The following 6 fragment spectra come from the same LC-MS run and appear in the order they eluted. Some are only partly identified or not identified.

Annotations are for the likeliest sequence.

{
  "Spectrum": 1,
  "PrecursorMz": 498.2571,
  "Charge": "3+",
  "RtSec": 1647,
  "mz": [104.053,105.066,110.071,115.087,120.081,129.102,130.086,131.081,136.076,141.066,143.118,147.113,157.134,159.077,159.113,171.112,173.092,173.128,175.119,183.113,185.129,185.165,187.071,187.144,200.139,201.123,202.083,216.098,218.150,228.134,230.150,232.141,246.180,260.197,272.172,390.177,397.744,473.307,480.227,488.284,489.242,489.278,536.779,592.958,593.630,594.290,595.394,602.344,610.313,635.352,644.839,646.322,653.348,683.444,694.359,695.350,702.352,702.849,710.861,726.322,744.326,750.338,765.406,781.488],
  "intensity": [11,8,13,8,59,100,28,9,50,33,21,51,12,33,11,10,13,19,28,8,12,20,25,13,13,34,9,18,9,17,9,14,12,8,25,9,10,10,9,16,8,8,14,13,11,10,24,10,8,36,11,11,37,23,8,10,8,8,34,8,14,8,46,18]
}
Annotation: 120.081 F immonium; 129.102 y1-H2O; 130.086 y1-NH3; 147.113 y1; 159.077 a2; 187.071 b2; 246.180 y2; 390.177 FNQ internal; 488.284 y4; 489.242 FNQV internal; 635.352 y5; 644.839 y11-NH3^2; 653.348 y11^2; 702.352 y12-NH3^2; 702.849 y12-NH3^2 iso1; 710.861 y12^2; 726.322 b7-H2O; 744.326 b7
Candidate peptides:
1. ADNERGTIFNQVK isolated at M+1 - high
Molecular formula: C63H102N20O22; Calculated monoisotopic mass: 1490.7478 Da; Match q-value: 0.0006; Order not shown by the fragments: N3-T7, N10-Q11

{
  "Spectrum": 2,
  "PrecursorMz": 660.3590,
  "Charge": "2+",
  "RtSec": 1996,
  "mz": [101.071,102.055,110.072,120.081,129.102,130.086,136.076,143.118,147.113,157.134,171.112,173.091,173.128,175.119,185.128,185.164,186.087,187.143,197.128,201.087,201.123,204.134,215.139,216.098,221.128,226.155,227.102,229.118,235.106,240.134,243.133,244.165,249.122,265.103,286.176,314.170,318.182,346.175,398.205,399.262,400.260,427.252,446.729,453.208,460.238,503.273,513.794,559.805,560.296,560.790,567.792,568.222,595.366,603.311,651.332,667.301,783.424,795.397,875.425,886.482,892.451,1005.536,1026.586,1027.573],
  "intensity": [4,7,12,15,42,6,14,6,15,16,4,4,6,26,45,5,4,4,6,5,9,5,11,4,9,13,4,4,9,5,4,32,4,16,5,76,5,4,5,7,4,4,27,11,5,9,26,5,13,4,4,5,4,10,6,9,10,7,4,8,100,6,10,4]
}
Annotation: 102.055 E immonium; 136.076 Y immonium; 157.134 a2; 173.091 AE-CO internal; 175.119 y1; 185.128 b2; 201.087 AE internal; 215.139 EI-CO internal; 226.155 PK internal; 243.133 EI internal; 286.176 a3; 314.170 b3; 398.205 y6^2; 399.262 a4; 427.252 b4; 446.729 y7^2; 453.208 y3; 503.273 y8^2; 567.792 y9^2; 603.311 y10^2; 667.301 y5; 795.397 y6; 875.425 y7-NH3; 892.451 y7; 1005.536 y8
Candidate peptides:
1. LAEIPKVDYDR isolated at M+1 - high
Molecular formula: C59H95N15O19; Calculated monoisotopic mass: 1317.6929 Da; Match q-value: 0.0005; Order not shown by the fragments: V7-D8, Y9-D10

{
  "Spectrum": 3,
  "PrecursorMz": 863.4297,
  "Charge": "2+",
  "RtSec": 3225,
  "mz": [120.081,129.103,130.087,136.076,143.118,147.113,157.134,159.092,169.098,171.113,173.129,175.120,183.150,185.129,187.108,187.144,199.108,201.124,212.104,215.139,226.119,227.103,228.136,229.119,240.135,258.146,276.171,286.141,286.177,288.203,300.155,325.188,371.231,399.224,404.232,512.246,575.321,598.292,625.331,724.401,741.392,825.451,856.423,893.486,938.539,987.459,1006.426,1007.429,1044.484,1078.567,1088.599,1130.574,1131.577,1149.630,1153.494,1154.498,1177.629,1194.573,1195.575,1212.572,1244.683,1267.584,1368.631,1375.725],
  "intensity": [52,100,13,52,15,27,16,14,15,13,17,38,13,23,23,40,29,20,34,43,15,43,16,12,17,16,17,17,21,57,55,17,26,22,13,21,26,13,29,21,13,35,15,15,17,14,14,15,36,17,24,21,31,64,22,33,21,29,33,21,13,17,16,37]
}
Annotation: 120.081 F immonium; 175.120 y1; 187.144 a2; 215.139 b2; 286.177 b3; 1006.426 y8; 1007.429 y8 iso1; 1153.494 y9; 1154.498 y9 iso1
Candidate peptides:
1. TLAATLFDDEQNMVR isolated at M+2 - low

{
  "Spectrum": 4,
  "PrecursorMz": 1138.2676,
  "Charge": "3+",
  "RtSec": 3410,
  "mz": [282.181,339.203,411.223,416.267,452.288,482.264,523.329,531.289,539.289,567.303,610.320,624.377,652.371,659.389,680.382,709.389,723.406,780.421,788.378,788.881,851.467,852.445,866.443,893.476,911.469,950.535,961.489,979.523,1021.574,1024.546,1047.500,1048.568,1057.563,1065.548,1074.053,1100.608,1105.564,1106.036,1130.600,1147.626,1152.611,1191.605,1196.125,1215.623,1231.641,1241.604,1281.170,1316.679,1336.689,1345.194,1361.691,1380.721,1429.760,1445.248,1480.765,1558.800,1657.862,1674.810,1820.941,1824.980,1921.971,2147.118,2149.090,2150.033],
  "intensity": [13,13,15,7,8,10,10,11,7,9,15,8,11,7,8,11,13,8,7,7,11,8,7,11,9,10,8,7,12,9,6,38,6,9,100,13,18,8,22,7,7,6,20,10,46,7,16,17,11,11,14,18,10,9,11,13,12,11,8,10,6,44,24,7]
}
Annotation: 282.181 PIA internal; 339.203 b4; 411.223 PIAE internal; 416.267 y3; 452.288 b5; 482.264 PIAEA internal; 523.329 b6; 531.289 y4; 610.320 PIAEAQ internal; 624.377 a7; 652.371 b7; 659.389 y5; 723.406 b8; 851.467 b9; 950.535 b10; 961.489 y16^2; 1021.574 b11; 1065.548 y18-NH3^2; 1074.053 y18^2; 1100.608 y9; 1130.600 y19^2; 1152.611 b12; 1196.125 y20^2; 1215.623 y10; 1231.641 y21^2; 1281.170 y22^2; 1316.679 y11; 1336.689 y23-NH3^2; 1345.194 y23^2; 1380.721 y24^2; 1429.760 y12; 1445.248 y25^2; 1480.765 y26^2; 1558.800 y13; 1657.862 y14; 1820.941 y15; 1921.971 y16; 2147.118 y18
Candidate peptides:
1. AGLPIAEAQVAMIPQTYVELTDEQALKDLQR isolated at M+1 - high
Molecular formula: C150H247N39O49S; Calculated monoisotopic mass: 3410.7756 Da; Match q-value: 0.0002; Order not shown by the fragments: A1-P4, P14-Q15, E23-L26, L29-R31

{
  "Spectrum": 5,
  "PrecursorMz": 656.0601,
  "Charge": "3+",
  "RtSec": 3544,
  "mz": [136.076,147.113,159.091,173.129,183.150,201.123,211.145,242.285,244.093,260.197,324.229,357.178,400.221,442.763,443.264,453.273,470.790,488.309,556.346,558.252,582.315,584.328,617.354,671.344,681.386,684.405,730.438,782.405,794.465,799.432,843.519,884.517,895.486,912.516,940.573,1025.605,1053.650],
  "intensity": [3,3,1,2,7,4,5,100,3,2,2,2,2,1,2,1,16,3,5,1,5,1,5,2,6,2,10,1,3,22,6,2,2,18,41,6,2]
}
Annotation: 147.113 y1; 173.129 IS-CO internal; 183.150 LP-CO internal; 201.123 IS internal; 211.145 LP internal; 244.093 QD internal; 260.197 y2; 324.229 ILP internal; 357.178 IQD internal; 400.221 b7^2; 443.264 b4; 453.273 PLLE internal; 470.790 y8^2; 488.309 y4; 556.346 b5; 582.315 PLLEE internal; 617.354 y5; 681.386 PLLEEV internal; 684.405 b6; 730.438 y6; 782.405 b7-NH3; 799.432 b7; 843.519 y7; 884.517 a8; 895.486 b8-NH3; 912.516 b8; 940.573 y8; 1025.605 b9; 1053.650 y9
Candidate peptides:
1. KISNIQDILPLLEEVLK isolated at M+1 - high
Molecular formula: C90H157N21O27; Calculated monoisotopic mass: 1964.1558 Da; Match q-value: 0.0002; Order not shown by the fragments: K1-N4, E14-V15

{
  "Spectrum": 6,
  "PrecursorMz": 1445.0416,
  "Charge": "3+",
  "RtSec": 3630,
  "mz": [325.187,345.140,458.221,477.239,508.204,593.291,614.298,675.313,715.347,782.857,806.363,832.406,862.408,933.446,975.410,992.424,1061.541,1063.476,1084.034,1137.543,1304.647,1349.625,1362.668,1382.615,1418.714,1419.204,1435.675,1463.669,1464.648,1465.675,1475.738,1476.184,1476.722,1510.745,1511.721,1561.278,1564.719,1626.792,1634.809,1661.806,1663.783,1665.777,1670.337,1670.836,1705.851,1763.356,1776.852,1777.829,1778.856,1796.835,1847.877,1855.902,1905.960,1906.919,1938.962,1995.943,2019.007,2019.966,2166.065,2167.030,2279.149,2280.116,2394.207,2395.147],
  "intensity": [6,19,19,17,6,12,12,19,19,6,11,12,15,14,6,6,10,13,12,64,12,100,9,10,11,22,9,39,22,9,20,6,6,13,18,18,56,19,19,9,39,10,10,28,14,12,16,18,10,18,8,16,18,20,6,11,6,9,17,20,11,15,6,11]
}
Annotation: 325.187 b3-H2O; 345.140 TQD internal; 458.221 b4; 477.239 y4; 508.204 TQDY internal; 614.298 y5; 675.313 y12^2; 715.347 y6; 782.857 y14^2; 806.363 b7; 832.406 y15^2; 862.408 y7; 933.446 y8; 975.410 b9-NH3; 992.424 b9; 1063.476 b10; 1137.543 y10; 1304.647 y23^2; 1349.625 y12; 1382.615 b13; 1418.714 y25^2; 1419.204 y25^2 iso1; 1463.669 y13; 1510.745 y27^2; 1561.278 y28^2; 1564.719 y14; 1634.809 y29^2; 1661.806 y30-NH3^2; 1663.783 y15; 1670.337 y30^2; 1670.836 y30^2 iso1; 1705.851 y31^2; 1763.356 y32^2; 1776.852 y16; 1855.902 y34^2; 2019.007 y18; 2166.065 b20; 2279.149 y20; 2394.207 y21
Candidate peptides:
1. ITQDYGQDAAFTAILDTLDIFLEIVTNPDGFAFTHSTNR isolated at M+2 - high
Molecular formula: C195H292N48O64; Calculated monoisotopic mass: 4330.1070 Da; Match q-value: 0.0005; Protein's organism: Homo sapiens; Order not shown by the fragments: I1-D4, G6-Q7, L15-D16, T17-L18, L22-E23, P28-D29, G30-F31, S36-R39

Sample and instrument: Proteolysis: trypsin.